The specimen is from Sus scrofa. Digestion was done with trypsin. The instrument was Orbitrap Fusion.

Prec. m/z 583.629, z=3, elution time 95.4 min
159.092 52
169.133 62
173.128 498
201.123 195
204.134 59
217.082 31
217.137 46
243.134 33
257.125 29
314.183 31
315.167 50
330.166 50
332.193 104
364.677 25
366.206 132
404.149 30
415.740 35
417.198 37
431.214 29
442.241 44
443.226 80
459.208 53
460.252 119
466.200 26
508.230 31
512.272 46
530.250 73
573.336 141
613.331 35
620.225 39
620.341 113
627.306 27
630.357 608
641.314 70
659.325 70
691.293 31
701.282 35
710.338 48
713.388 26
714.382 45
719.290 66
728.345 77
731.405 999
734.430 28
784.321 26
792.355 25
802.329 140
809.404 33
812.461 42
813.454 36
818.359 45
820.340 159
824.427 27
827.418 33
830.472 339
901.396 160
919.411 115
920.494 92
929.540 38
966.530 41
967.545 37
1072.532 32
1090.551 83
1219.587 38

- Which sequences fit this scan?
  TVTDLEC[+58.0055]VVTGLQQGK
Certainty: firm, 99%

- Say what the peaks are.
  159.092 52 unknown
169.133 62 unknown
173.128 498 a2
201.123 195 b2
204.134 59 y2
217.082 31 TD internal
217.137 46 unknown
243.134 33 LE internal
257.125 29 QQ internal
314.183 31 y3-H2O
315.167 50 y3-NH3
330.166 50 TDL internal
332.193 104 y3
364.677 25 unknown
366.206 132 y7++
404.149 30 LEC[+58.0055] internal
415.740 35 y8++
417.198 37 b4
431.214 29 unknown
442.241 44 y4-H2O
443.226 80 y4-NH3
459.208 53 TDLE internal
460.252 119 y4
466.200 26 unknown
508.230 31 unknown
512.272 46 b5-H2O
530.250 73 unknown
573.336 141 y5
613.331 35 y6-NH3
620.225 39 unknown
620.341 113 unknown
627.306 27 unknown
630.357 608 y6
641.314 70 b6-H2O
659.325 70 b6
691.293 31 unknown
701.282 35 unknown
710.338 48 unknown
713.388 26 y7-H2O
714.382 45 y7-NH3
719.290 66 unknown
728.345 77 unknown
731.405 999 y7
734.430 28 unknown
784.321 26 unknown
792.355 25 unknown
802.329 140 b7-H2O
809.404 33 unknown
812.461 42 y8-H2O
813.454 36 y8-NH3
818.359 45 unknown
820.340 159 b7
824.427 27 unknown
827.418 33 unknown
830.472 339 y8
901.396 160 b8-H2O
919.411 115 b8
920.494 92 unknown
929.540 38 y9
966.530 41 unknown
967.545 37 unknown
1072.532 32 unknown
1090.551 83 y10
1219.587 38 unknown

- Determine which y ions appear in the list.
  y2, y3, y4, y5, y6, y7, y8, y9 and y10.

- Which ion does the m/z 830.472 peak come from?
  That's y8 at m/z 830.472, in other words the last 8 residues (VTGLQQGK), charge 1+.

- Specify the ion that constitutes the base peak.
  The annotation at m/z 731.405 is y7, which stands for the last 7 residues (TGLQQGK), charge 1+.